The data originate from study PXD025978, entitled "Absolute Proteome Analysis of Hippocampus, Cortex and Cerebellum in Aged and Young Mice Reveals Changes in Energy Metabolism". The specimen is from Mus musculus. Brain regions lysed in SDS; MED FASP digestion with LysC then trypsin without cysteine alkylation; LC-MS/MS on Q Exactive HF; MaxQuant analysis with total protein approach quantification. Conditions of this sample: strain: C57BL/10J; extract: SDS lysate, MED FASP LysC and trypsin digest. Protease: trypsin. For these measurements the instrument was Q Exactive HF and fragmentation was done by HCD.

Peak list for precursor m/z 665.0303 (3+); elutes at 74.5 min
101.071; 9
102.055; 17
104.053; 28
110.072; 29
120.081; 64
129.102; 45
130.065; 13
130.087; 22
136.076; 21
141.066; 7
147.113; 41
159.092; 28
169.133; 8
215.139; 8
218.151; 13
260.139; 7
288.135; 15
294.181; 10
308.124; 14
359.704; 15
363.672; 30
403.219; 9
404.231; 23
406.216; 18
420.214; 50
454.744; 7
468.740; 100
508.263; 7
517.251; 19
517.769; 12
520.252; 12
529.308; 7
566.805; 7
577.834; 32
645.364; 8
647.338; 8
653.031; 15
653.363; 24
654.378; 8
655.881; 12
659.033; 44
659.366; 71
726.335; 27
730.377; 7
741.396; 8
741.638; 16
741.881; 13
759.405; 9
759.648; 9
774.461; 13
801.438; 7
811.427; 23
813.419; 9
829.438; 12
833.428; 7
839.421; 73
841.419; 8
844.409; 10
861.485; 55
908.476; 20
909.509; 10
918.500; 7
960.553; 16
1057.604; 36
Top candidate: MSHVRDLPPVSGSIIWAK
How sure: firm
Also possible: none
Modifications: none | Monoisotopic mass: 1992.0615 Da | Mass error: +3.8 ppm | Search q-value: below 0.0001 | Observed mass: 1992.069 Da | Order taken from the database: M1-D6, S11-I15
Marked peaks: 147.113: y1, 218.151: y2, 404.231: y3, 861.485: y8, 960.553: y9, 1057.604: y10, 529.308: y10++, 577.834: y11++, 726.335: b6, 363.672: b6++, 839.421: b7, 420.214: b7++, 468.740: b8++, 566.805: b10++, 129.102: y1-H2O, 130.087: y1-NH3, 508.263: b9-H2O++, 730.377: b14-NH3++, 811.427: a7, 294.181: internal PPV, 104.053: imm. M, 110.072: imm. H, 159.092: imm. W